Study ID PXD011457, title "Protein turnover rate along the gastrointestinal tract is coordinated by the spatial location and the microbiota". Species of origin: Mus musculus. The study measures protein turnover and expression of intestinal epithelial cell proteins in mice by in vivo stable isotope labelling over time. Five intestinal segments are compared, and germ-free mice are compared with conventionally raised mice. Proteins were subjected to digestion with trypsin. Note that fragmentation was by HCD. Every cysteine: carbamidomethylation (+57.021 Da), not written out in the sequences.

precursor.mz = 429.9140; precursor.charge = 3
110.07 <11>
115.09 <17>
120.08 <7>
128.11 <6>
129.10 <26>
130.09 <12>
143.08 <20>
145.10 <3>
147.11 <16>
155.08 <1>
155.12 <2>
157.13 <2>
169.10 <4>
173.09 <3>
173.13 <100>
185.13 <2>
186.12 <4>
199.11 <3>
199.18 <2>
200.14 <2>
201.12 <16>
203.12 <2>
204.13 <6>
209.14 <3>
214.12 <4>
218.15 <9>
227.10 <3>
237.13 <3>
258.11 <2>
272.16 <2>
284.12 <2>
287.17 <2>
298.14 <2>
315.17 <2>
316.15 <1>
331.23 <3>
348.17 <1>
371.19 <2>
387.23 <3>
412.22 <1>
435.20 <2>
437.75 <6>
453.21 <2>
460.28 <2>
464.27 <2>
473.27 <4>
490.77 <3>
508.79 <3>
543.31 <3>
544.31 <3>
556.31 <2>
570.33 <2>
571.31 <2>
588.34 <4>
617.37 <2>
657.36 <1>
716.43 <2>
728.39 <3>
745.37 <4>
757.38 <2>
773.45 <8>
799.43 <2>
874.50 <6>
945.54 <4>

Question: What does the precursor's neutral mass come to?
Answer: Computed: 1286.720 Da. Method: (m/z − 1.00728) × 3.

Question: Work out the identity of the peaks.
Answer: 115.09 AA-CO internal | 129.10 y1-H2O | 130.09 y1-NH3 | 143.08 AA internal | 145.10 AT-CO internal | 147.11 y1 | 155.08 AT-H2O internal | 157.13 LA-CO internal | 173.09 AT internal | 173.13 a2 | 185.13 LA internal | 186.12 GK internal | 200.14 y2-H2O | 201.12 b2 | 214.12 AAA internal | 218.15 y2 | 258.11 QE internal | 272.16 b3 | 287.17 TGK internal | 315.17 AAAT internal | 331.23 y3 | 371.19 QEL internal | 387.23 y7 2+ | 437.75 y8 2+ | 460.28 y4 | 464.27 y9-H2O 2+ | 473.27 y9 2+ | 508.79 y10 2+ | 544.31 y11 2+ | 570.33 y5-H2O | 588.34 y5 | 716.43 y6 | 773.45 y7 | 874.50 y8 | 945.54 y9

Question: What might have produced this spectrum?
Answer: SLAAATGKQELAK (confident)

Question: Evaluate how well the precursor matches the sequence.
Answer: The m/z calculates to 429.9137, so the error is +0.6 ppm.

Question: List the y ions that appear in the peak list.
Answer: y1, y2, y3, y4, y5, y6, y7, y8, y9, y10 and y11.

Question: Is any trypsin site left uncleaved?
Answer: The number of missed sites is 1: after K8.